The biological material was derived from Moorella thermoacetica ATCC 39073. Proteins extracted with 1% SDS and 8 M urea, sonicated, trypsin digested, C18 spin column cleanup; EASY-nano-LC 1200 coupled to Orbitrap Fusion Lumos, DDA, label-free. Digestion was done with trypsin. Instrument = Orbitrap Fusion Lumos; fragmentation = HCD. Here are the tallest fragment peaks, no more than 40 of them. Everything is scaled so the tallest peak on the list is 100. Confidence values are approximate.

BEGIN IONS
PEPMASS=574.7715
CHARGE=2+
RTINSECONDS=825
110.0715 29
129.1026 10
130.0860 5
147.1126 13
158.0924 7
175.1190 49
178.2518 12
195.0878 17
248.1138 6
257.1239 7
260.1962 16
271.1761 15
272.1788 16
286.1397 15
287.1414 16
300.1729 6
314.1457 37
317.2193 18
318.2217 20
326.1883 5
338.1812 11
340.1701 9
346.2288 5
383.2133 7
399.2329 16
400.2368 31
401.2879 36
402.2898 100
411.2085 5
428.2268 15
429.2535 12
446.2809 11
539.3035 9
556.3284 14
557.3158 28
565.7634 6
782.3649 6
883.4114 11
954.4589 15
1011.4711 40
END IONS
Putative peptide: HGATSVEEYR
Reliability: 99%
Competing matches: n/a
Mods: none; Chemical formula: C48H73N15O18; Theoretical neutral mass: 1147.5258 Da; Explained intensity: 28%
Identified fragments: 110.0715 imm. H; 158.0924 y1-NH3; 175.1190 y1; 195.0878 b2; 248.1138 b3-H2O; 338.1812 y2; 565.7634 prec-H2O++; 782.3649 y6; 883.4114 y7; 954.4589 y8; 1011.4711 y9